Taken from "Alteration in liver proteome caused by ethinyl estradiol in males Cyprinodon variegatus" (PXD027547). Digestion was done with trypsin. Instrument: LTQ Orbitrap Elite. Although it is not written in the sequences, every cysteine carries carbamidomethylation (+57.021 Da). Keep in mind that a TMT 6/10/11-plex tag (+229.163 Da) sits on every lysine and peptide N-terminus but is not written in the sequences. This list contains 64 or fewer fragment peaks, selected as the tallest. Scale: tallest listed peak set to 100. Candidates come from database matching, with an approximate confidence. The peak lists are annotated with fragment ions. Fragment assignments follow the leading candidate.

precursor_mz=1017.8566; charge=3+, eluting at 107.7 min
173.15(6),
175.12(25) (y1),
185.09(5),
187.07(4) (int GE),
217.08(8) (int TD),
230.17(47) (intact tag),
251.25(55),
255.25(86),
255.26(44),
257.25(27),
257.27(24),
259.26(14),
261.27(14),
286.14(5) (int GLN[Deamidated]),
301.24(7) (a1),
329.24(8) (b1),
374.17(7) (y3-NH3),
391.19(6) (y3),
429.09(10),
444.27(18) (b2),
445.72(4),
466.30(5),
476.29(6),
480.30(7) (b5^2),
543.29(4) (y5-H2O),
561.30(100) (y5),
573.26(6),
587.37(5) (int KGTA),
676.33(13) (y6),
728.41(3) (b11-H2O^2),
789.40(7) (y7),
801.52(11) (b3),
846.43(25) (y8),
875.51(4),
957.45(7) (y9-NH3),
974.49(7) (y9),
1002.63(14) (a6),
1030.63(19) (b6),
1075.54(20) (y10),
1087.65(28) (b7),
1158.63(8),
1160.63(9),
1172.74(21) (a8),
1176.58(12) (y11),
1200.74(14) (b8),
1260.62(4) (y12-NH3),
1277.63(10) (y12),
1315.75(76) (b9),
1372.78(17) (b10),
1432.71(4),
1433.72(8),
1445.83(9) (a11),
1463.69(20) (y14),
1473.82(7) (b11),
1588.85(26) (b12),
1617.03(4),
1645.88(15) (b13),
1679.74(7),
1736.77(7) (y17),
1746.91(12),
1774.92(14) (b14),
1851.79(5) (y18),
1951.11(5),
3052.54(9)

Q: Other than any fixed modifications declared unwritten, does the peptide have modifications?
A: Yes - deamidation on N9.

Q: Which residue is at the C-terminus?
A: R, that is, arginine.

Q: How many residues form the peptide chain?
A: Number of residues: 26.

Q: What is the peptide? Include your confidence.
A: VDKGTAGLN[Deamidated]GTDGETTTQGLDGLSER (confidence 0.99)

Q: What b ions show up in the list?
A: b1, b2, b3, b5, b6, b7, b8, b9, b10, b11, b12, b13 and b14.

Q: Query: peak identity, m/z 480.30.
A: m/z 480.30 is due to b5^2, that is, the first 5 residues (VDKGT), charge 2+.

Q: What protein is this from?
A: Fructose-bisphosphate aldolase (A0A3Q2EIU3), residues 109 to 134; the same sequence is also encoded elsewhere (other genes: 1).